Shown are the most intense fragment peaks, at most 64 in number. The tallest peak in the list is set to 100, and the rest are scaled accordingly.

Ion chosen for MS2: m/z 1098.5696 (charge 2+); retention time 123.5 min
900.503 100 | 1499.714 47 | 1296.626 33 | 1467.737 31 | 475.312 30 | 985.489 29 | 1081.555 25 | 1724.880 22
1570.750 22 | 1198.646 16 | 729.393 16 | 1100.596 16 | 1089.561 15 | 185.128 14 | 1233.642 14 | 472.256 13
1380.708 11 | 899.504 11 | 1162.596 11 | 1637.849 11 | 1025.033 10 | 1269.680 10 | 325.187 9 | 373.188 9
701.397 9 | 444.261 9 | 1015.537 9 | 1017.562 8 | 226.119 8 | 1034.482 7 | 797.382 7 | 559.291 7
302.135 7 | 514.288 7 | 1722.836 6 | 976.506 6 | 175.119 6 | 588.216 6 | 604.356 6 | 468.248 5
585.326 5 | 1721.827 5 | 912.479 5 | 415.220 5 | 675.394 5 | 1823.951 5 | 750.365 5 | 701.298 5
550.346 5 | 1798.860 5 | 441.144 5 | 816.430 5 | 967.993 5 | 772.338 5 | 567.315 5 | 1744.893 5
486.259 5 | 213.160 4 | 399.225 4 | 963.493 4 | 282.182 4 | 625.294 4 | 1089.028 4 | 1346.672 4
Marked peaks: 185.128 = y1, 226.119 = int(PQ), 325.187 = int(PQV), 373.188 = b3, 444.261 = a4, 472.256 = b4, 475.312 = y4, 559.291 = b5, 604.356 = y5, 675.394 = y6, 701.397 = a7, 729.393 = b7, 816.430 = b8, 900.503 = y8, 912.479 = y17^2, 963.493 = b9, 967.993 = y18-NH3^2, 976.506 = y18^2, 1015.537 = y9, 1025.033 = y19^2, 1089.561 = precursor-H2O^2, 1162.596 = y10, 1233.642 = y11, 1296.626 = b12, 1380.708 = y12, 1467.737 = y13, 1637.849 = y15, 1721.827 = b16, 1722.836 = b16+i, 1724.880 = y16, 1823.951 = y17
Proposed peptide: FPQVSGISFAFDPQAEPGK[+8.0142]R[+10.0083]
Reliability: 0.99
Not ruled out: n/a
Modified residues: a heavy SILAC label on K19 and a heavy SILAC label on R20
Calculated monoisotopic mass: 2195.1130 Da
Error: +5.3 ppm
Matched intensity: 59%
Cleavages seen: 15 of 19
Residues whose order the peaks leave open: G6-I7, P13-Q14, P17-K19

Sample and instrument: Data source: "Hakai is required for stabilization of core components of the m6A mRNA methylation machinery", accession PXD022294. Sample organism: Drosophila melanogaster. Sample conditions: strain: S2R+; material: cells; silac mix: Hakai knockdown (heavy) vs lacZ control knockdown (light), forward. The protein sample was treated with trypsin for digestion. For these measurements the instrument was Q Exactive Plus and fragmentation was done by HCD.